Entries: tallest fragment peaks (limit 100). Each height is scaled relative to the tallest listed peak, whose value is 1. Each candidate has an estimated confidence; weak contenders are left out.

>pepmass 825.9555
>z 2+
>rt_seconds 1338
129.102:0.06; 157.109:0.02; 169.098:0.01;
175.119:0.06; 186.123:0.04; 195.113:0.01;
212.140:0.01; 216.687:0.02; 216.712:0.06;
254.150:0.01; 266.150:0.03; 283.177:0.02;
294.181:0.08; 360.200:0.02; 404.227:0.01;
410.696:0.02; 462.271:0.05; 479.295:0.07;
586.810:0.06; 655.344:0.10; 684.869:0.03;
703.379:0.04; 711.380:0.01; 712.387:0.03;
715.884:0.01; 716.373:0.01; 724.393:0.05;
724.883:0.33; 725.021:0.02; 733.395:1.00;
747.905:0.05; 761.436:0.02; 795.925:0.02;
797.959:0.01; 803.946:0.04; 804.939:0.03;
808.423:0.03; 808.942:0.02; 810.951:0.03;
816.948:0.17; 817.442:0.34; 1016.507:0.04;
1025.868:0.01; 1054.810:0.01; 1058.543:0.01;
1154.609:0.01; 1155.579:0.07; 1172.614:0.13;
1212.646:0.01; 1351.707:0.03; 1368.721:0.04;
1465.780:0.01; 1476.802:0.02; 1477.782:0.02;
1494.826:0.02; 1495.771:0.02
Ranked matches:
1) GKPPVPNSTVSARGQR (0.90)
PTMs: none
Molecular formula: C69H119N25O22
Backbone bonds with an ion: 5 of 15
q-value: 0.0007
Species: Mus musculus
Neutral mass: 1649.896 Da
Stretches of unproven order: G1-K2, P4-V5, P6-R13, G14-Q15
Peak assignments:
ion	m/z
y14^2	733.395
precursor-NH3^2	817.442
y14-NH3^2	724.883
precursor-H2O^2	816.948
y11	1172.614
internal PPV	294.181
b5	479.295
y11-NH3	1155.579
y1	175.119
y11^2	586.810
b5-NH3	462.271
y14-H2O^2	724.393
y13	1368.721
b2	186.123
b3-NH3	266.150
y13-NH3	1351.707
y13^2	684.869
b15	1476.802
b3	283.177
y3	360.200
y1-H2O	157.109
y10-NH3	1058.543
y14	1465.780
y11-H2O	1154.609
internal PP	195.113
b2-NH3	169.098

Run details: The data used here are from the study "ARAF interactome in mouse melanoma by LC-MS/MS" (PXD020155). The sample was sourced from Mus musculus. The sample: strain: NRAS-mutated mouse melanoma cells; material: cultured melanoma cells; medium: HAM F-12 with 10% fetal bovine serum; extract: anti-ARAF immunoprecipitation, on-bead tryptic digest. Proteins were proteolysed with trypsin. Instrument: Q Exactive HF-X, HCD.